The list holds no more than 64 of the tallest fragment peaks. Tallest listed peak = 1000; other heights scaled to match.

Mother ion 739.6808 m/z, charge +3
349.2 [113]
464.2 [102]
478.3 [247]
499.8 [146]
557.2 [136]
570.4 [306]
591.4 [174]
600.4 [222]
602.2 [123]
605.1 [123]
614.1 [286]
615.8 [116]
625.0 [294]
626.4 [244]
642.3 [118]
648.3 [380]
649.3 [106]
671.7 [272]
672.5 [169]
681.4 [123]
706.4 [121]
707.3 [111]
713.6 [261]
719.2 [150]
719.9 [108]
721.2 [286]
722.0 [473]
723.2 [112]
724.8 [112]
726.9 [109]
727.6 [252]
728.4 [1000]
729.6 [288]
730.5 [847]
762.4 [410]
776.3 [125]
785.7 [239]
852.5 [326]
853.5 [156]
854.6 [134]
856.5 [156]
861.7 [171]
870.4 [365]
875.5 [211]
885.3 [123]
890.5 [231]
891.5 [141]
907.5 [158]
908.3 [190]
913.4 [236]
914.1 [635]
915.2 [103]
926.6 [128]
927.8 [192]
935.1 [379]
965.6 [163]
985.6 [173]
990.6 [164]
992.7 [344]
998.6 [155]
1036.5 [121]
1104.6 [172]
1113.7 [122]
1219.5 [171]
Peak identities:
  349.2 y3 +DSK
  478.3 y4 +E
  591.4 y5 +L
  648.3 y6 +G
  762.4 y7 +N
  875.5 y8 +L
  990.6 y9 +D
  1104.6 y10 +N
  1219.5 y11 +D
  681.4 y13(2+) +AA
  642.3 b5
  856.5 b7 +VD
  464.2 b8(2+) +A
  998.6 b9 +A
  499.8 b9(2+)
  1113.7 b10 +D
  557.2 b10(2+)
  728.4 b13(2+) +NDL
  785.7 b14(2+) +N
  870.4 b16(2+) +GL
  935.1 b17(2+) +E
  992.7 b18(2+) +D
  649.3 y6 isotope
Peptide candidates:
- ERQDLVDAADNDLNGLEDSK (prob. 99%)
Modified residues: none | Monoisotopic mass: 2216.0193 Da | Precursor error: +0.6 ppm | Intensity explained: 38% | Measured neutral mass: 2216.021 Da

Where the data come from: The sample was sourced from Ceratopteris richardii. Experimental condition: run type: fraction series; material: frond extract; extract: native extract, size exclusion chromatography. Digested with trypsin. Data were collected on Orbitrap Fusion. Fragment tolerance: 0.5 m/z.